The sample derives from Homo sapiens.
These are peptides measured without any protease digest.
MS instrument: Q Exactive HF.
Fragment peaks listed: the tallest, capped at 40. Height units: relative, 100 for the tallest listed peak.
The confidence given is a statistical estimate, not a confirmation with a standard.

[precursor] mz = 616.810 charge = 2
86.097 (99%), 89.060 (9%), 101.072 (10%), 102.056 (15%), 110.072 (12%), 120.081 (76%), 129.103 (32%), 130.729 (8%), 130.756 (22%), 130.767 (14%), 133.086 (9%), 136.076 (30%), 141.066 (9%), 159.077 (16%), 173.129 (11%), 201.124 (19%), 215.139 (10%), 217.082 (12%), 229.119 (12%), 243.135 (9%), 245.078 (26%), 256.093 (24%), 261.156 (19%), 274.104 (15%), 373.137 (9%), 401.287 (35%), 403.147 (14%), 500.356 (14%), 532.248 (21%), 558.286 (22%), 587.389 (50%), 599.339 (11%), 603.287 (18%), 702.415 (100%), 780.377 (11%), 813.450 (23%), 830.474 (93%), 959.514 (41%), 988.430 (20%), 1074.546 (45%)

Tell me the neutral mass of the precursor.
The value is 1231.605 Da, the product of (m/z − 1.00728) and 2.

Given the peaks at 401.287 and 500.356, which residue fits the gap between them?
A difference of 99.069 is observed; it matches valine (V), residue mass 99.068.

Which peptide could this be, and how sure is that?
ASDEQDSVRLL
Confidence in the match: almost certain, 99%

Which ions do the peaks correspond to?
86.097 imm. L/I
101.072 imm. Q
102.056 imm. E
141.066 b2-H2O+
159.077 b2+
217.082 int. DE-CO
245.078 int. DE
256.093 b3-H2O+
274.104 b3+
373.137 int. DEQ
401.287 y3+
403.147 b4+
500.356 y4+
587.389 y5+
702.415 y6+
813.450 y7-NH3+
830.474 y7+
959.514 y8+
988.430 b9+
1074.546 y9+

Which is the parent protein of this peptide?
Serine/threonine-protein phosphatase 2A 65 kDa regulatory subunit A alpha isoform (PPP2R1A, P30153), residues 213 to 223 (not unique: other genes encoding it, 1).

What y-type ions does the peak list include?
y3, y4, y5, y6, y7, y8 and y9.

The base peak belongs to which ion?
Ion: y6+. m/z: 702.415. Corresponds to the last 6 residues (DSVRLL), charge 1+.

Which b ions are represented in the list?
b2, b3, b4 and b9.